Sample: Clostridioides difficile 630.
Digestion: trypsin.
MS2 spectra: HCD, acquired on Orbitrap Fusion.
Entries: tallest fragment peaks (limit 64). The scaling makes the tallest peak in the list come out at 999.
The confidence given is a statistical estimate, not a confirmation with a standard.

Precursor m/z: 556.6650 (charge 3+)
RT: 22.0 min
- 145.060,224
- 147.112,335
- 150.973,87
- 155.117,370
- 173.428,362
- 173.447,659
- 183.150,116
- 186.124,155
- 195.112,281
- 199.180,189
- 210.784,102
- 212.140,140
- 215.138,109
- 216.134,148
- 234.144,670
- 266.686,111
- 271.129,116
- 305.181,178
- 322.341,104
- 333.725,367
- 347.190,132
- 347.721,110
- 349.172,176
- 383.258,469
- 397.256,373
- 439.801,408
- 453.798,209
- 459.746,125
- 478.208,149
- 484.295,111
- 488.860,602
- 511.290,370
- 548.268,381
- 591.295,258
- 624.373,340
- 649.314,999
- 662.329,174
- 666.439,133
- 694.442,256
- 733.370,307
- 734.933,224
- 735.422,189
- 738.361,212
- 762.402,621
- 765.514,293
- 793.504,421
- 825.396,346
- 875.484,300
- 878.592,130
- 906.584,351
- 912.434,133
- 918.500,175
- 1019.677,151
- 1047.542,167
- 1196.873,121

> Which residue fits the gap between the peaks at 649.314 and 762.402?
The gap comes to 113.088. The residue that fits is leucine or isoleucine (L/I), residue mass 113.084.

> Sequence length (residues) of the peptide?
It has 15 residues.

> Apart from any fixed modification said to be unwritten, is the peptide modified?
None to report.

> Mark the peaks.
147.112 (y1 +K), 347.190 (y3 +AE), 548.268 (y5 +SN), 649.314 (y6 +T), 762.402 (y7 +I), 875.484 (y8 +I), 734.933 (y13++), 484.295 (b4), 694.442 (b6 +PI), 347.721 (b6++), 793.504 (b7 +V), 397.256 (b7++), 906.584 (b8 +I), 453.798 (b8++), 1019.677 (b9 +I), 234.144 (b4-NH3++), 666.439 (a6), 765.514 (a7), 878.592 (a8)

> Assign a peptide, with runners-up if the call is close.
1) AKQRPIVIITSNAEK (0.99)

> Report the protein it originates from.
ATPase (CD630_22490, Q185C3), residues 154 to 168.

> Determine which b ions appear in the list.
b4, b6, b7, b8 and b9.

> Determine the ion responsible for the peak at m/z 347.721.
At m/z 347.721: b6++, corresponding to the first 6 residues (AKQRPI), charge 2+.

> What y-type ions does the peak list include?
y1, y3, y5, y6, y7, y8 and y13.